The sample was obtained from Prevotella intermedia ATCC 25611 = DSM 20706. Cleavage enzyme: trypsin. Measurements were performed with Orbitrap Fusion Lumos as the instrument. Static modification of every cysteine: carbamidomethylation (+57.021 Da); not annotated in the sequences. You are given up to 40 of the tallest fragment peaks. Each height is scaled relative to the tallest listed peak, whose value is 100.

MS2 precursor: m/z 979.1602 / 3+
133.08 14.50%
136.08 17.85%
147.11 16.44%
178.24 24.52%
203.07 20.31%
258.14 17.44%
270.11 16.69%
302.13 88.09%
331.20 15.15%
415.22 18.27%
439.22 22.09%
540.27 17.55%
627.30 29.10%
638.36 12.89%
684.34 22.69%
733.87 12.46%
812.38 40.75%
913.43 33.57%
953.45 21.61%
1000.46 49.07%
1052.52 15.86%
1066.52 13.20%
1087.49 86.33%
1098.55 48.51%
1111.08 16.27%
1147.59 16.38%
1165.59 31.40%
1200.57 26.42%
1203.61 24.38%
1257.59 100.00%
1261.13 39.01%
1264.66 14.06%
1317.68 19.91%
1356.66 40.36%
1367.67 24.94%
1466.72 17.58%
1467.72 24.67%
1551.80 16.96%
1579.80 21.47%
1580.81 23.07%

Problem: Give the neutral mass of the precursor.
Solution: (m/z − 1.00728) × 3 = 2934.459 Da.

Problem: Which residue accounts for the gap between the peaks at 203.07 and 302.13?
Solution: Delta = 99.06; match: valine (V) (residue mass 99.07).

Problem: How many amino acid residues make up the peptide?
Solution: 28 residues long.

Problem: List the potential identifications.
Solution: SDVIDNANIRPGDVIVGLSSTGQSTYEK, very strong, 99%

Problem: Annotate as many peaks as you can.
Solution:
136.08  immonium Y
147.11  y1
203.07  b2
258.14  y2-H2O
270.11  internal PGD
302.13  b3
415.22  b4
439.22  y3
540.27  y4
627.30  y5
733.87  b14²⁺
812.38  y7
913.43  y8
1000.46  y9
1087.49  y10
1098.55  b10
1111.08  y21²⁺
1200.57  y11
1203.61  y23²⁺
1257.59  y12
1261.13  y24²⁺
1317.68  y25²⁺
1356.66  y13
1466.72  b14
1467.72  b14 13C
1551.80  y15-NH3
1579.80  b15
1580.81  b15 13C

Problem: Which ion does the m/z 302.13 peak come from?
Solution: At m/z 302.13 the ion is b3, which denotes the first 3 residues (SDV), charge 1+.

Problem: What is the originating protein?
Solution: Phosphoribosylformylglycinamidine cyclo-ligase (CUC04_03365, A0A2G9IFI2), residues 169 to 196; number of other genes with the same peptide: 11.

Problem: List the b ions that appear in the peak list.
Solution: b2, b3, b4, b10, b14 and b15.

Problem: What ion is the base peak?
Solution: The ion y12 accounts for m/z 1257.59: the last 12 residues (GLSSTGQSTYEK), charge 1+.